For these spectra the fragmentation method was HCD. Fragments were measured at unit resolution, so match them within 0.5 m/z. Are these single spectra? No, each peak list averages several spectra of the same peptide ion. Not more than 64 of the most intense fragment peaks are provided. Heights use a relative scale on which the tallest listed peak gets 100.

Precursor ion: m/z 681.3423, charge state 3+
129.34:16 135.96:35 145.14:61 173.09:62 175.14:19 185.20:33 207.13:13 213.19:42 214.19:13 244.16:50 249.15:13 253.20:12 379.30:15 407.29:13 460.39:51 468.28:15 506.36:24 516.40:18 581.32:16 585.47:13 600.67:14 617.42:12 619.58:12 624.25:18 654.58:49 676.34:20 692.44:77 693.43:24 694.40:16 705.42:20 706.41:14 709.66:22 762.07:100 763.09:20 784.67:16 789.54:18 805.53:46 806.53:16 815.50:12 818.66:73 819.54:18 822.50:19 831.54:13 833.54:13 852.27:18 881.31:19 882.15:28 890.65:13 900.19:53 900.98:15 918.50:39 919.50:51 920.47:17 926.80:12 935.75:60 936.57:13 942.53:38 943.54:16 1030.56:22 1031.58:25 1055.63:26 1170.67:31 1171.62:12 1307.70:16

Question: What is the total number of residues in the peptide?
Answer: Residues: 18.

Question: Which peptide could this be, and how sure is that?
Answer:
1. TAAYISQHDLHIGEMTVR (0.99)

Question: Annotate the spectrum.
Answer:
- 175.14: y1 +R
- 506.36: y4 +MTV
- 692.44: y6 +GE
- 805.53: y7 +I
- 942.53: y8 +H
- 1055.63: y9 +L
- 1170.67: y10 +D
- 1307.70: y11 +H
- 654.58: y11++
- 762.07: y13++ +SQ
- 818.66: y14++ +I
- 900.19: y15++ +Y
- 600.67: y15+++
- 935.75: y16++ +A
- 624.25: y16+++
- 173.09: b2 +TA
- 244.16: b3 +A
- 407.29: b4 +Y
- 619.58: b11++
- 617.42: y5-H2O
- 145.14: a2
- 379.30: a4
- 135.96: imm. Y
- 693.43: y6 M+1
- 806.53: y7 M+1
- 943.54: y8 M+1
- 1171.62: y10 M+1

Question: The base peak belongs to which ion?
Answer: The peak at m/z 762.07 comes from y13++, that is, the last 13 residues (SQHDLHIGEMTVR), charge 2+.

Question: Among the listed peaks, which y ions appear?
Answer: y1, y4, y6, y7, y8, y9, y10, y11, y13, y14, y15 and y16.

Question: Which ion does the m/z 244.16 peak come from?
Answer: The peak at m/z 244.16 belongs to b3, i.e. the first 3 residues (TAA), charge 1+.

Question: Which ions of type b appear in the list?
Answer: b2, b3, b4 and b11.